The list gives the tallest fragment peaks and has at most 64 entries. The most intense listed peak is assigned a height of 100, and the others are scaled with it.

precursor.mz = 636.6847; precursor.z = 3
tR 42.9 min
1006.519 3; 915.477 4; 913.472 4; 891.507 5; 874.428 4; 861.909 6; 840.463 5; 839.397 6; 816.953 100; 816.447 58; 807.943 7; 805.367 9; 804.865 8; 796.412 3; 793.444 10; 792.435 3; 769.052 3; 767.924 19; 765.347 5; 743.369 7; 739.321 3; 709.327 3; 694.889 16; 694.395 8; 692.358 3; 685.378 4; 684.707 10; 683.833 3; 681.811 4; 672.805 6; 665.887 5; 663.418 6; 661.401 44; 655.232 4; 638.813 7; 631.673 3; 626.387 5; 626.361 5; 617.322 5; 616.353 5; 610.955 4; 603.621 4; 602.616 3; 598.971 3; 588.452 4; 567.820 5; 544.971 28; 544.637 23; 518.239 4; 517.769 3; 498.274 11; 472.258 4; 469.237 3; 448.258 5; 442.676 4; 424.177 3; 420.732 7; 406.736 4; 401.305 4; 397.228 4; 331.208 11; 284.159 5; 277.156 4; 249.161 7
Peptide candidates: {"YLPFGPVKDVMPYLIR": 0.99}
PTMs: none | Chemical formula: C93H142N20O21S | Monoisotopic mass: 1907.0379 Da | Precursor error: -3.0 ppm | Explained intensity: 59% | Bonds covered: 9 of 15 | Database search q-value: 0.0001 | Measured neutral mass: 1907.032 Da | Stretches of unproven order: Y1-L2, P6-V7, P12-R16
Fragment matches: 816.953 is y14(2+) 13C; 816.447 is y14(2+); 661.401 is y5; 544.971 is y14(3+) 13C; 544.637 is y14(3+); 767.924 is y13(2+); 331.208 is y5(2+); 694.395 is y12(2+); 807.943 is y14-17(2+); 249.161 is a2; 626.361 is internal PFGPVK; 891.507 is y7; 567.820 is y9(2+); 665.887 is y11(2+); 277.156 is b2; 685.378 is y12-18(2+); 1006.519 is y8; 792.435 is y6

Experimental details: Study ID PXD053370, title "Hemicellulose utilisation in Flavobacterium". Sample source (organism): Flavobacterium sp. F52. The sample: material: whole cells; medium: minimal A medium with glucose. Proteins were digested with trypsin. Data acquired on Orbitrap Fusion.